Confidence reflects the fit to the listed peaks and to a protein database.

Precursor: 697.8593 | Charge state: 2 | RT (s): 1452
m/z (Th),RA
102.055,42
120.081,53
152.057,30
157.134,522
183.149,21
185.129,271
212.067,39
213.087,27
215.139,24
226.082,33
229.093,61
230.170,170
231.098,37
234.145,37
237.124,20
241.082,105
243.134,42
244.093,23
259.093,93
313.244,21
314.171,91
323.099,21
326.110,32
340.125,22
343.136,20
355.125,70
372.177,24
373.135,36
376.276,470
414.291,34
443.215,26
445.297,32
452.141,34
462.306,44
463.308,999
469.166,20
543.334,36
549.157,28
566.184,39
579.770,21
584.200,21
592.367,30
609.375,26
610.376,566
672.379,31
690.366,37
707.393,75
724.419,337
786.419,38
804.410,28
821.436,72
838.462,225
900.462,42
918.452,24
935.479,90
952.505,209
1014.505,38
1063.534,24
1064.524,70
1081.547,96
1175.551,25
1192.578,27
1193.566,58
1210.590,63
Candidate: AIEENNNFSK[TMT6plex]
Match confidence: 70%
Alternatives: ALEENNNFSK[TMT6plex] (prob. 25%)
Observed mass: 1393.704 Da
Fragment ions under the best match:
m/z 102.06: Imm-E
m/z 120.08: Imm-F
m/z 157.13: a2
m/z 185.13: b2
m/z 215.14: int IE-CO
m/z 226.08: int EN-H2O
m/z 229.09: int NN
m/z 230.17: cleaved tag
m/z 231.10: int EE-CO
m/z 241.08: int EE-H2O
m/z 243.13: int IE
m/z 244.09: int EN
m/z 259.09: int EE
m/z 314.17: b3
m/z 343.14: int NNN
m/z 355.13: int EEN-H2O
m/z 372.18: int IEE
m/z 373.14: int EEN
m/z 376.28: y1
m/z 443.22: b4
m/z 445.30: y2-H2O
m/z 463.31: y2
m/z 592.37: y3-H2O
m/z 610.38: y3
m/z 707.39: y4-NH3
m/z 724.42: y4
m/z 821.44: y5-NH3
m/z 838.46: y5
m/z 935.48: y6-NH3
m/z 952.51: y6
m/z 1063.53: y7-H2O
m/z 1064.52: y7-NH3
m/z 1081.55: y7
m/z 1192.58: y8-H2O
m/z 1193.57: y8-NH3
m/z 1210.59: y8

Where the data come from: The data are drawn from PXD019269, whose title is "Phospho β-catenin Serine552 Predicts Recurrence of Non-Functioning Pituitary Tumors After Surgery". The sample originates from Homo sapiens. Recorded for this sample: material: pituitary tumour tissue; clinical group: non-functioning pituitary tumour; extract: TiO2 phosphopeptide enrichment; tmt channels: non-invasive/non-recurrent (126), invasive (127, 129), recurrent (130); fraction: bRPLC fraction 8. Proteins were subjected to digestion with trypsin. The fragmentation method was HCD, and the measurements were made on LTQ Orbitrap.